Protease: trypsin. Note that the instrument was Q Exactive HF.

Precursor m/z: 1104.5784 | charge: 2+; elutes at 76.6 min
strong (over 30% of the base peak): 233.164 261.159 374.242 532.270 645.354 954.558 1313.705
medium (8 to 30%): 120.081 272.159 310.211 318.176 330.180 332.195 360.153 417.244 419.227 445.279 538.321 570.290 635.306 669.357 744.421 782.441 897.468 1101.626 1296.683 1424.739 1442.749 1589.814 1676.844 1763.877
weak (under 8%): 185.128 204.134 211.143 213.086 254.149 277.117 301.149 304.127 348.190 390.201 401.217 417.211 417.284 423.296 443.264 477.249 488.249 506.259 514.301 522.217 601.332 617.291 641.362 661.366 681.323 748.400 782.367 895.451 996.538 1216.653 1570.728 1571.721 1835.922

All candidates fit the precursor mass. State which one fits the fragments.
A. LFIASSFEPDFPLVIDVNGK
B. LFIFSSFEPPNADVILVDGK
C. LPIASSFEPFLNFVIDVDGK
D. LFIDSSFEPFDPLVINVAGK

Candidate A. Tally of matched b and y ions: 18 for A, 3 for B, 2 for C and 3 for D.

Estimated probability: 0.99
Fragment annotation: F immonium (120.081); IA internal (185.128); y2 (204.134); PL internal (211.143); PD internal (213.086); a2 (233.164); IAS-H2O internal (254.149); b2 (261.159); IAS internal (272.159); FE internal (277.117); y3-NH3 (301.149); PLV internal (310.211); y3 (318.176); FIA internal (332.195); PDF internal (360.153); b3 (374.242); y4 (417.244); a4 (417.284); FIAS internal (419.227); PLVI internal (423.296); b4 (445.279); b5-H2O (514.301); y5 (532.270); PLVID internal (538.321); PDFPL internal (570.290); b6-H2O (601.332); y6 (645.354); PDFPLV internal (669.357); y7 (744.421); b7-H2O (748.400); b8 (895.451); y9 (954.558); y10 (1101.626); y11 (1216.653); y12-NH3 (1296.683); y12 (1313.705); y13-H2O (1424.739); y13 (1442.749); y14 (1589.814); y15 (1676.844); y16 (1763.877)